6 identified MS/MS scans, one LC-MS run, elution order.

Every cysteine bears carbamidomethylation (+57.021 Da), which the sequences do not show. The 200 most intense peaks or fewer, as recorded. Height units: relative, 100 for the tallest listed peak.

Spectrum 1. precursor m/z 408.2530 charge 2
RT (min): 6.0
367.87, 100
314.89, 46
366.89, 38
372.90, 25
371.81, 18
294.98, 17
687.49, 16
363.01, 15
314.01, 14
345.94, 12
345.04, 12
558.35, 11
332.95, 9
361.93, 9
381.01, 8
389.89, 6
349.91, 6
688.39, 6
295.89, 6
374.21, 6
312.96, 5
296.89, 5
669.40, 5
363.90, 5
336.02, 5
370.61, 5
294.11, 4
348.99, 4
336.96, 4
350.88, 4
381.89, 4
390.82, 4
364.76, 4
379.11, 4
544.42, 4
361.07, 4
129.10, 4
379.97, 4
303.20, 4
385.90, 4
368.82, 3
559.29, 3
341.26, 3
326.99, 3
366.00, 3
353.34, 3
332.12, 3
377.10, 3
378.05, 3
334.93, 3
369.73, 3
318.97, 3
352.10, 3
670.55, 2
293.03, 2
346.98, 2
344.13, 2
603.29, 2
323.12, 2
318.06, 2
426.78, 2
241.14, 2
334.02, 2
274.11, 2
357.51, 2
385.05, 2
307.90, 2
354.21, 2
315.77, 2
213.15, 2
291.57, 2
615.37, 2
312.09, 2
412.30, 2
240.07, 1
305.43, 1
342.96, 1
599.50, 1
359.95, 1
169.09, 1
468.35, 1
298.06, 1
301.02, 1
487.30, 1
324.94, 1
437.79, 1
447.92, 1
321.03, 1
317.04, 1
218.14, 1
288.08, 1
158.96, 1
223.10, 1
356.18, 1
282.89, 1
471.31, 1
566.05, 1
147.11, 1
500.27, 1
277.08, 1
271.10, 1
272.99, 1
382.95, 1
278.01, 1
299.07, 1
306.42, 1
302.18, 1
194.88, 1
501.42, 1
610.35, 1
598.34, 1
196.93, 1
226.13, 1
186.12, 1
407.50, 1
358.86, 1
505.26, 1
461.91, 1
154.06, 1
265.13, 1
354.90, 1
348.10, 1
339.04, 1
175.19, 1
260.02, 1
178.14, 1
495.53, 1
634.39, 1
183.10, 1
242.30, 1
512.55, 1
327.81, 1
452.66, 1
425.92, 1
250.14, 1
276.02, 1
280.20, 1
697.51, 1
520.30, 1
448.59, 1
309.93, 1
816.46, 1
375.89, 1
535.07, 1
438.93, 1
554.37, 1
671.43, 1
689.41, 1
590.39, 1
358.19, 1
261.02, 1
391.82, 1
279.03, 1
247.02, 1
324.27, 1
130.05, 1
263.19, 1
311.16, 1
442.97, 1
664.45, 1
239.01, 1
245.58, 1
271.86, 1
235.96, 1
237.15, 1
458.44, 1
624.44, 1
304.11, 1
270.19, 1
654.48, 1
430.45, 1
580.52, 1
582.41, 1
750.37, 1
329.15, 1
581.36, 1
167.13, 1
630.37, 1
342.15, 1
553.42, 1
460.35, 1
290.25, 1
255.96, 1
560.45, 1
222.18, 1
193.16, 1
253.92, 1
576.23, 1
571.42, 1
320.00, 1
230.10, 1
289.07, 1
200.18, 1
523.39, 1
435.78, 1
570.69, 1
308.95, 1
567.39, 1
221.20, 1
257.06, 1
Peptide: KEGAVLAK
Confidence in the match: 95%
Molecular formula: C36H66N10O11 | Matched intensity: 13% | Species: Homo sapiens | Observed mass: 814.491 Da | Residues the ladder does not order: A4-K8
Fragment matches:
129.10,y1-H2O
314.89,b3
558.35,y6
559.29,y6 iso1
687.49,y7
688.39,y7 iso1

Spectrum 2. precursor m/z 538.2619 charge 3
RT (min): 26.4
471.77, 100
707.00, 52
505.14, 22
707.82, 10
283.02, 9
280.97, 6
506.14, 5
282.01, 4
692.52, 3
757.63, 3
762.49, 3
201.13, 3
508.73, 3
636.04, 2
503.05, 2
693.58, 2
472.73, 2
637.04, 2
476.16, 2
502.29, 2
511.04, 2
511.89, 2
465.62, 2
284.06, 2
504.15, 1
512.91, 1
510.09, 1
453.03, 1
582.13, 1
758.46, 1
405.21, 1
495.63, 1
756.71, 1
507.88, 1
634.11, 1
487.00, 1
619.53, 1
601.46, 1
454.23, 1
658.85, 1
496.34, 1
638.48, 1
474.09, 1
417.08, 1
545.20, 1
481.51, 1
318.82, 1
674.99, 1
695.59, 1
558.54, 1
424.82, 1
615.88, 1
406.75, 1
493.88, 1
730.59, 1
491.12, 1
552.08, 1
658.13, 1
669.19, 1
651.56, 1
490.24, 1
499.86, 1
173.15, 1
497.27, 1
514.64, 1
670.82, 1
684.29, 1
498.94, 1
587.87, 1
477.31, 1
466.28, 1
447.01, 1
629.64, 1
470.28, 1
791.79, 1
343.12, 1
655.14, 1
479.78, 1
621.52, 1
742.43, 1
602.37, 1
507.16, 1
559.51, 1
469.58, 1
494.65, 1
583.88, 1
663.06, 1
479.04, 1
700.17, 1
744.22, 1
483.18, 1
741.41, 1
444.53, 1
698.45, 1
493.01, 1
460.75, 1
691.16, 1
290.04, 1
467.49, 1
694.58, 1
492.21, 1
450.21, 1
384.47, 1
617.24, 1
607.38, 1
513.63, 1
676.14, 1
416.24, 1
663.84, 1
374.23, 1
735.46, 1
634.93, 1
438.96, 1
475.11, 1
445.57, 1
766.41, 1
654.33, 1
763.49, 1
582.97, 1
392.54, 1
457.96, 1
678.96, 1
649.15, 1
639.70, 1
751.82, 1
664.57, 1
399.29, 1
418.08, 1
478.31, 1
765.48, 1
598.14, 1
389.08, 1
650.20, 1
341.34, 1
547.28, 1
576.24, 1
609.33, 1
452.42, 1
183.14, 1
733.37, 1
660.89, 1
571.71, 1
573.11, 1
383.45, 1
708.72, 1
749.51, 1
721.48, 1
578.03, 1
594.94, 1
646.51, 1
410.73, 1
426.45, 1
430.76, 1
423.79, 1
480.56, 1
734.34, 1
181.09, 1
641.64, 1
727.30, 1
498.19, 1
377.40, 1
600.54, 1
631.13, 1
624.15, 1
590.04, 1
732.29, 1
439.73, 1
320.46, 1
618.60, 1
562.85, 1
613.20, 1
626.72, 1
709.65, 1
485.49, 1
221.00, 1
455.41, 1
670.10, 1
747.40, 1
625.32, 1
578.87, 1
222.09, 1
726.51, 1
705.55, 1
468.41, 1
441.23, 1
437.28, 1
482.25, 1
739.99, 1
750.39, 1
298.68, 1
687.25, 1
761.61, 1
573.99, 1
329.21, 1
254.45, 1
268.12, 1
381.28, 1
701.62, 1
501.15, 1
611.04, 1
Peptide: GDIDAM[Oxidation]ISSAKSM[Oxidation]VR
Confidence in the match: 85%
Could also be: another sequence or form [15%]
Molecular formula: C64H113N19O25S2 | Matched intensity: 50% | Species: Homo sapiens | Observed mass: 1611.764 Da | Residues the ladder does not order: G1-A5, M6-S9, K11-R15
Fragment matches:
471.77,b5
472.73,b5 iso1
636.04,y5
707.00,y6
707.82,y6 iso1

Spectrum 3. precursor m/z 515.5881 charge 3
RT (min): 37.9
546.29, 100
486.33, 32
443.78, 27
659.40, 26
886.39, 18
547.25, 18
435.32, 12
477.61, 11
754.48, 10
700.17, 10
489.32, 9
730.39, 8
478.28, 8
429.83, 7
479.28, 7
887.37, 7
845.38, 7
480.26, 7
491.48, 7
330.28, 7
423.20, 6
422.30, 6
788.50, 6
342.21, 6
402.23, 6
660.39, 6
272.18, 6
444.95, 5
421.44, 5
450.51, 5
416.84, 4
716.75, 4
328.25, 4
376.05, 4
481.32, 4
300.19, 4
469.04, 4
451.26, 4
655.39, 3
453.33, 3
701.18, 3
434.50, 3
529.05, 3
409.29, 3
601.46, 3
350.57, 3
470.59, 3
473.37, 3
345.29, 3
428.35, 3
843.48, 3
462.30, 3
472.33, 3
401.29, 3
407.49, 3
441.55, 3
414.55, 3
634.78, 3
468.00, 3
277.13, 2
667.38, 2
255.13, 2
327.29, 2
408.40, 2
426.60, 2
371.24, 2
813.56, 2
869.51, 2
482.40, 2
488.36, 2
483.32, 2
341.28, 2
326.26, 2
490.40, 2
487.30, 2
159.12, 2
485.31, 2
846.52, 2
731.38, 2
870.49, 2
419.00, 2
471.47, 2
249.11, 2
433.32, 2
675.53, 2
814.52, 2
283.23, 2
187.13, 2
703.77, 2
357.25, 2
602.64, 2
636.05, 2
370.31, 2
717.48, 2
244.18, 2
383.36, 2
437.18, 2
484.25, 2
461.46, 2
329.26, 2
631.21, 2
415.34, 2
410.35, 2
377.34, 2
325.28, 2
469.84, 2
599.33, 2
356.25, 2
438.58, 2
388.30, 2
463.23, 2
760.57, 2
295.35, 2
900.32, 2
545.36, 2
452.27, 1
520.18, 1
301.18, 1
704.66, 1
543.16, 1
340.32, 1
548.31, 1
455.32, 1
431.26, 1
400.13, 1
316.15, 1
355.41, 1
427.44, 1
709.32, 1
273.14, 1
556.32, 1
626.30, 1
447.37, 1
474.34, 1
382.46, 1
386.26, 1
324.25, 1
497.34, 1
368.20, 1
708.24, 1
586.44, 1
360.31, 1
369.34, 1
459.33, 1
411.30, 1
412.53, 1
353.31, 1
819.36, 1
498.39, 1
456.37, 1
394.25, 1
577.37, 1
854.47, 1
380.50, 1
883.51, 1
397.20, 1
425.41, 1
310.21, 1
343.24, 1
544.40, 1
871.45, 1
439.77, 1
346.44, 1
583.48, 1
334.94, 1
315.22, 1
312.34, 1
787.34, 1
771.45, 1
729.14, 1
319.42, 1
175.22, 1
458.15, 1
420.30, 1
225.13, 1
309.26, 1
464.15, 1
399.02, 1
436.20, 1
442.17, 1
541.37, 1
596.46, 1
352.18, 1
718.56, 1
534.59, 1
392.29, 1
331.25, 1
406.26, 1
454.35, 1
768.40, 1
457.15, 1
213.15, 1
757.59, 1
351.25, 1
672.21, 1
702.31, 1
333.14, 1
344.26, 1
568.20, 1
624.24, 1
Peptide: VGHDYQWIGLNDK
Confidence in the match: 90%
Molecular formula: C70H101N19O21 | Matched intensity: 35% | Observed mass: 1543.742 Da | Residues the ladder does not order: V1-D4, Y5-Q6, L10-K13
Fragment matches:
159.12,imm. W
409.29,b4
443.78,b7++
489.32,y4
490.40,y4 iso1
546.29,y5
547.25,y5 iso1
659.40,y6
660.39,y6 iso1
700.17,b12++ or b6
845.38,y7
846.52,y7 iso1
886.39,b7
887.37,b7 iso1

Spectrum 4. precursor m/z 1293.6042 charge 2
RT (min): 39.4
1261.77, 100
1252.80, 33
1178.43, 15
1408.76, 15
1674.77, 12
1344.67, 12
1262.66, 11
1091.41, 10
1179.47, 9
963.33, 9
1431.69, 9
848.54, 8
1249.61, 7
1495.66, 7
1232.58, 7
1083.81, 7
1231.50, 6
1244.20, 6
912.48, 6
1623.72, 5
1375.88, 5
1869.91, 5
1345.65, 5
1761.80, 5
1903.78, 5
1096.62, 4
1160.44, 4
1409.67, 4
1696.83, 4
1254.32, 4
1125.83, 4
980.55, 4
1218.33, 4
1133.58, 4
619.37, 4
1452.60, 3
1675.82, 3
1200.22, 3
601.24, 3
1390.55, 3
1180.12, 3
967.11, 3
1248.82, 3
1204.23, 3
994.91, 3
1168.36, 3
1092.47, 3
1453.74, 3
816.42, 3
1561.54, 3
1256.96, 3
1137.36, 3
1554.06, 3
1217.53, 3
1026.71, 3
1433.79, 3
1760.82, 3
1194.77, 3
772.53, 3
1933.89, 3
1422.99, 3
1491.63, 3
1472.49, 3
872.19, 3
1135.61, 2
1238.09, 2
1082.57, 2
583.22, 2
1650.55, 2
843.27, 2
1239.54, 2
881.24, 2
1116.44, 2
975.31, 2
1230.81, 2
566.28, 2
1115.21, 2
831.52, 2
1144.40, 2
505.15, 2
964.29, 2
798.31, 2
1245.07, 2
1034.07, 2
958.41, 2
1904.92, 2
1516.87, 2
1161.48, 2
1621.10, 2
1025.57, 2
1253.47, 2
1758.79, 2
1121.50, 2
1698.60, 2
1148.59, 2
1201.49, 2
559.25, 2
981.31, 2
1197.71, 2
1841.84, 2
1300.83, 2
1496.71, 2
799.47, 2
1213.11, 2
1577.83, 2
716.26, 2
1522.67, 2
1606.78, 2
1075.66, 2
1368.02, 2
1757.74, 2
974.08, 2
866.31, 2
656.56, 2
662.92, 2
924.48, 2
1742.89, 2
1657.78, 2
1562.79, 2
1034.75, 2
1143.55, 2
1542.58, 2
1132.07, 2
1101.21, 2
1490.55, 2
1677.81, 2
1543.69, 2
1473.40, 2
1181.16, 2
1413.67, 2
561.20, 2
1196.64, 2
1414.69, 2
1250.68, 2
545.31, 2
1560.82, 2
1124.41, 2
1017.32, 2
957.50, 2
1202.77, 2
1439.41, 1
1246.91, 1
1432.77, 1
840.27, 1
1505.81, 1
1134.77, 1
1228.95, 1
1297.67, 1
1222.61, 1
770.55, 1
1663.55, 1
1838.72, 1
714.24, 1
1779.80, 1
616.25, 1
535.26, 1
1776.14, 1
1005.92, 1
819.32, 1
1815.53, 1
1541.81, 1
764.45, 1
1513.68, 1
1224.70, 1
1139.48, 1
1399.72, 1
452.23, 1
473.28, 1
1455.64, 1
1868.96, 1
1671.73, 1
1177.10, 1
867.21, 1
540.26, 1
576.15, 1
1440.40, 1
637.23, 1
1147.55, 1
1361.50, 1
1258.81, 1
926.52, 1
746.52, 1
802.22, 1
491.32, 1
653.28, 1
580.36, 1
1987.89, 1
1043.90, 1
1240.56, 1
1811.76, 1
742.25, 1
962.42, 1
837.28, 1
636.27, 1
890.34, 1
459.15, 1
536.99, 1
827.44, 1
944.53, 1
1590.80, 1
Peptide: GSQFAYGDHQSPNTAITQM[Oxidation]TFLR
Confidence in the match: 99%
Molecular formula: C112H168N32O37S | Matched intensity: 20% | Species: Homo sapiens | Observed mass: 2585.194 Da | Residues the ladder does not order: G1-D8, P12-T14, T17-Q18, M19-R23
Fragment matches:
798.31,a8
912.48,y7
963.33,b9
964.29,b9 iso1
1025.57,y8
1091.41,b10
1092.47,b10 iso1
1096.62,y9
1160.44,b11-H2O
1178.43,b11
1179.47,b11 iso1
1408.76,y12
1409.67,y12 iso1
1472.49,b14-H2O
1473.40,b14-H2O iso1
1495.66,y13
1496.71,y13 iso1
1561.54,b15
1623.72,y14
1674.77,b16
1675.82,b16 iso1
1760.82,y15
1903.78,b18
1904.92,b18 iso1

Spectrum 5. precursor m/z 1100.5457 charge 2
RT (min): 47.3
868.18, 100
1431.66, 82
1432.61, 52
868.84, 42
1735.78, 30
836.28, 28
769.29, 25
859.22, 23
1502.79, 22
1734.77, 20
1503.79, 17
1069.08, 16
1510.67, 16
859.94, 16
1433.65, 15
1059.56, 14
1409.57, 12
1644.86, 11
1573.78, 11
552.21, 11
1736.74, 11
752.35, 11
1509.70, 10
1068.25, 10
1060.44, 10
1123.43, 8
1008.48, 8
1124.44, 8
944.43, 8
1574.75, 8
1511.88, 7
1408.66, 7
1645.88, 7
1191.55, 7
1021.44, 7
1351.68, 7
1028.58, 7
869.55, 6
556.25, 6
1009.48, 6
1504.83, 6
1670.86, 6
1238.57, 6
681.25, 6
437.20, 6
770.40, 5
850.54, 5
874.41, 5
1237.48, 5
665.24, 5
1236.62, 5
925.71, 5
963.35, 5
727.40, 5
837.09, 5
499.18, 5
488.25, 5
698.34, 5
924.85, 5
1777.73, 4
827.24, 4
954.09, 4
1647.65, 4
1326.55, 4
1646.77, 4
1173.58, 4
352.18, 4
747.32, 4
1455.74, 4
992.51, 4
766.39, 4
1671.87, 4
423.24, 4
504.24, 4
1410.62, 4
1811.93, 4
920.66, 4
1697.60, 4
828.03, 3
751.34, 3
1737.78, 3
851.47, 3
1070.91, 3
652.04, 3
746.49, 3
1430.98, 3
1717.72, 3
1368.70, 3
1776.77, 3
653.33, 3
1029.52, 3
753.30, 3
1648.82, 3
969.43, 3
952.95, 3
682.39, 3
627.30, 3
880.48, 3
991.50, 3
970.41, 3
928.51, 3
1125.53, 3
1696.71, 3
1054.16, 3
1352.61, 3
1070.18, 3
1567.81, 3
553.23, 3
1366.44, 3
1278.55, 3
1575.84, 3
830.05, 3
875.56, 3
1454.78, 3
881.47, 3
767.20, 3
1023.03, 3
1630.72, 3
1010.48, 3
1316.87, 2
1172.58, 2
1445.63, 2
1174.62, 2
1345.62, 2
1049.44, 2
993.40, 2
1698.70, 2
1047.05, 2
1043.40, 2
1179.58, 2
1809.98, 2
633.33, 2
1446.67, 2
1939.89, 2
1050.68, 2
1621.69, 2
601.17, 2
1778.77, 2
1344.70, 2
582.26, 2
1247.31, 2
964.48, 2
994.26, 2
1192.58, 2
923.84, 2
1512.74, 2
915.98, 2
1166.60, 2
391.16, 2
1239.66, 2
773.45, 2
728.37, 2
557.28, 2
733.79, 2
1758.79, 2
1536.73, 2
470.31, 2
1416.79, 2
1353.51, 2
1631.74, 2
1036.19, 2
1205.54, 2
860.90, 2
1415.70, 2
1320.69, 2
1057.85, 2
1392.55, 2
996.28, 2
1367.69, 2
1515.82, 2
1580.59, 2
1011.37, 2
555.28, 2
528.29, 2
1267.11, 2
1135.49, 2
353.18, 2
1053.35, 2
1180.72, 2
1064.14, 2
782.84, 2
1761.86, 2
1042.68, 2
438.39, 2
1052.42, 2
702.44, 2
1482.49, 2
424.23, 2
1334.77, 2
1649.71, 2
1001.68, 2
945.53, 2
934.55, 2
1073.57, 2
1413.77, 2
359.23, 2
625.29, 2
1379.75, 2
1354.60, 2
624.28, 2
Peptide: DVQNVAAAPELAM[Oxidation]GALELESR
Confidence in the match: 90%
Molecular formula: C92H154N26O34S | Matched intensity: 28% | Species: Homo sapiens | Observed mass: 2199.077 Da | Residues the ladder does not order: D1-V5, P9-E10, L11-A12, G14-A15, E19-R21
Fragment matches:
391.16,y3
504.24,y4
556.25,b5
557.28,b5 iso1
627.30,b6
633.33,y5
681.25,b7-NH3
682.39,b7-NH3 iso1
698.34,b7
746.49,y6
751.34,b8-H2O
752.35,b8-NH3
753.30,b8-NH3 iso1
769.29,b8
770.40,b8 iso1
874.41,y8
875.56,y8 iso1
1021.44,y9
1179.58,b12
1180.72,b12 iso1
1205.54,y11
1326.55,b13
1431.66,y13
1432.61,y13 iso1
1454.78,b15
1502.79,y14
1503.79,y14 iso1
1567.81,b16
1573.78,y15
1574.75,y15 iso1
1644.86,y16
1645.88,y16 iso1
1809.98,b18

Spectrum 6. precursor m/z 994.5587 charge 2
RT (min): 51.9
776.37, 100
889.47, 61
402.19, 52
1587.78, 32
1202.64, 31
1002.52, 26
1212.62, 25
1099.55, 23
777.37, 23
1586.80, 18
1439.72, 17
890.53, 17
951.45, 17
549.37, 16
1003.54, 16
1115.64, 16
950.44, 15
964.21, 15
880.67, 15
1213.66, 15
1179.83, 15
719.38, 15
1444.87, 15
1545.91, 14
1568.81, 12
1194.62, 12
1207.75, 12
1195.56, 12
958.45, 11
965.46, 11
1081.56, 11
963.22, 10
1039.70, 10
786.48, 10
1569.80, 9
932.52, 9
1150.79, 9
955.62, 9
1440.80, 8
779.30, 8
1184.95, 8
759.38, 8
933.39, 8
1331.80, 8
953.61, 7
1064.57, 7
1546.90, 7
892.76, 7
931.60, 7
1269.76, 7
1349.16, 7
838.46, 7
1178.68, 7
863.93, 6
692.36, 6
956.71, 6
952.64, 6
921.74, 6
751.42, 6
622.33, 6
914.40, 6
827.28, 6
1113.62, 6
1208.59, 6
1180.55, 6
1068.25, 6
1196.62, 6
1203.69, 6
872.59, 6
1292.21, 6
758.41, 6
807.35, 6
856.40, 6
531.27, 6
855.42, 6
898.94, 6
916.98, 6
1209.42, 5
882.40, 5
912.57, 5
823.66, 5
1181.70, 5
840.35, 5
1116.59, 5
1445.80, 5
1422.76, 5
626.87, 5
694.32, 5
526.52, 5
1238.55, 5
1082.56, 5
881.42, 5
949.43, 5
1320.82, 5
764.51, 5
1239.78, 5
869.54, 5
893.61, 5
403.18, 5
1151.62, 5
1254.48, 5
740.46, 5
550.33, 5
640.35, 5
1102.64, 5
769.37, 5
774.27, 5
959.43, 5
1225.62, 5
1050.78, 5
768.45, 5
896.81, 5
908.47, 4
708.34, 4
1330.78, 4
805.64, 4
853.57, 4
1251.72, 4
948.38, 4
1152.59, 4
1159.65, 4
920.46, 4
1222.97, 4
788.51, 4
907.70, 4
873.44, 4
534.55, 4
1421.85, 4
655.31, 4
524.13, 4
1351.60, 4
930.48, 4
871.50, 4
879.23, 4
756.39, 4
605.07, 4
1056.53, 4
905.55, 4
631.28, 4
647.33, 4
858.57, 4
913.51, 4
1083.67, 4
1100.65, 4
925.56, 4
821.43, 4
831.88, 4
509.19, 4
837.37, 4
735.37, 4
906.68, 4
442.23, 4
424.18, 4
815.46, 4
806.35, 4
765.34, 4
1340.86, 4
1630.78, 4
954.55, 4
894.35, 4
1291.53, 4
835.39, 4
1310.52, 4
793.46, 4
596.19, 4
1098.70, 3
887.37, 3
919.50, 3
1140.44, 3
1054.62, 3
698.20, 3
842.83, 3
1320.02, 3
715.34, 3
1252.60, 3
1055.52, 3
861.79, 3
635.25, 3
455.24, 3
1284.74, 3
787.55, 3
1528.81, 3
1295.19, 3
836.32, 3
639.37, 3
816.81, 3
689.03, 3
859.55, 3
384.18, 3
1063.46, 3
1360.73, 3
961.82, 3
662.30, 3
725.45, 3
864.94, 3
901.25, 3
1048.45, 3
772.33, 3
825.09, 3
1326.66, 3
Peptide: VEITTNQSIIIGGLFPGTK
Confidence in the match: 99%
Molecular formula: C90H150N22O28 | Matched intensity: 44% | Species: Homo sapiens | Observed mass: 1987.103 Da | Residues the ladder does not order: V1-E2, I3-T4, P16-K19
Fragment matches:
384.18,y4-H2O
402.19,y4
403.18,y4 iso1
531.27,y5-H2O
549.37,y5 or y11-H2O++
640.35,b6-H2O
662.30,y6
719.38,y7
759.38,y8-NH3
769.37,b7-NH3
776.37,y8
777.37,y8 iso1
786.48,b7
787.55,b7 iso1
855.42,b8-H2O
856.40,b8-NH3
880.67,y17++
889.47,y9
890.53,y9 iso1
958.45,a9
1002.52,y10
1003.54,y10 iso1
1081.56,b10-H2O
1099.55,b10
1100.65,b10 iso1
1115.64,y11
1116.59,y11 iso1
1194.62,b11-H2O
1202.64,y12
1203.69,y12 iso1
1212.62,b11
1213.66,b11 iso1
1326.66,b13
1330.78,y13
1422.76,b14-NH3
1439.72,b14
1440.80,b14 iso1
1444.87,y14
1445.80,y14 iso1
1528.81,y15-NH3
1545.91,y15
1546.90,y15 iso1
1568.81,b15-H2O
1586.80,b15

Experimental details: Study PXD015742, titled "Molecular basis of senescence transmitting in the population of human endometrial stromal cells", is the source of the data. Source species: Homo sapiens. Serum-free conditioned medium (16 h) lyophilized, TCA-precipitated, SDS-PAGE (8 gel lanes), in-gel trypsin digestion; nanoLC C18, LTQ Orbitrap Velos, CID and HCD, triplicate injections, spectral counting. Protein digestion was performed with trypsin. Mass spectrometer used: LTQ Orbitrap Velos. Fragment masses are of low resolution, good to about 0.5 m/z.